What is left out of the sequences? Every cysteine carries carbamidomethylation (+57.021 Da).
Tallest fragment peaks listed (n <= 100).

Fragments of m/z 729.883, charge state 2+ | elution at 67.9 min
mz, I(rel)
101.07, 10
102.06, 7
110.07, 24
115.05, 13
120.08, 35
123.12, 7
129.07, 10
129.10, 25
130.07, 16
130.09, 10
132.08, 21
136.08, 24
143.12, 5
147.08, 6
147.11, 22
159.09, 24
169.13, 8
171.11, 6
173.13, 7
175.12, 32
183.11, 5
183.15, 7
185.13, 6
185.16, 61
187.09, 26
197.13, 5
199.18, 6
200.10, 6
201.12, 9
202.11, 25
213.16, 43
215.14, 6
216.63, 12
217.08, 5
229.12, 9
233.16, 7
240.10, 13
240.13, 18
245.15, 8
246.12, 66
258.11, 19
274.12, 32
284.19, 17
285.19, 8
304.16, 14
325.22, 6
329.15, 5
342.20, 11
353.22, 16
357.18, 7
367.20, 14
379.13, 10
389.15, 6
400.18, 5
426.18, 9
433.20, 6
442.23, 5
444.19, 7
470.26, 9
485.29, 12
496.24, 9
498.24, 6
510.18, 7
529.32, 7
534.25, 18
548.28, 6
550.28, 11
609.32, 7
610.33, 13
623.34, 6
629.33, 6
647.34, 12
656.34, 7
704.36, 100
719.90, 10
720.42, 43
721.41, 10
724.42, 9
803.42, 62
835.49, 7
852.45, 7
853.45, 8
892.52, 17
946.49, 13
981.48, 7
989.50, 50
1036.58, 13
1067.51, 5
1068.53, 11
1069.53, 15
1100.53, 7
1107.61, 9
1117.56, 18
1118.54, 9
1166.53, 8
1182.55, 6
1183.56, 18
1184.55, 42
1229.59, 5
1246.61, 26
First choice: LVEQWVGLTEER
Confidence: near certain
PTMs: none
Molecular formula: C65H103N17O21
Share of listed intensity explained: 36%
Backbone bonds with an ion: 10 of 11
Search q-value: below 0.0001
Source protein: Kinesin-like protein KIF13A (Kif13a, Q9EQW7)
Species: Mus musculus
Measured neutral mass: 1457.751 Da
Peaks accounted for:
m/z 704.36: y6
m/z 803.42: y7
m/z 185.16: a2
m/z 989.50: y8
m/z 213.16: b2
m/z 175.12: y1
m/z 1246.61: y10
m/z 159.09: W immonium
m/z 534.25: y4
m/z 1117.56: y9
m/z 304.16: y2
m/z 647.34: y5
m/z 342.20: b3
m/z 550.28: y9-H2O^2
m/z 101.07: Q immonium
m/z 470.26: b4
m/z 426.18: EQW-H2O internal
m/z 656.34: b5
m/z 102.06: E immonium
m/z 357.18: VEQ internal
m/z 444.19: EQW internal
m/z 1100.53: y9-NH3
m/z 433.20: y3
Probable co-eluting peptide: SWDSEEILEGYK, charge 2, m/z 728.33; its peaks: y1 147.11, b2 274.12, y3 367.20, b3 389.15, y4 496.24, y5 609.32, y10 1182.55

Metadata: Biological source: Mus musculus. Recorded for this sample: strain: C57BL/6; material: jejunum enterocytes. The proteins were cleaved with trypsin. Fragmentation was done with HCD.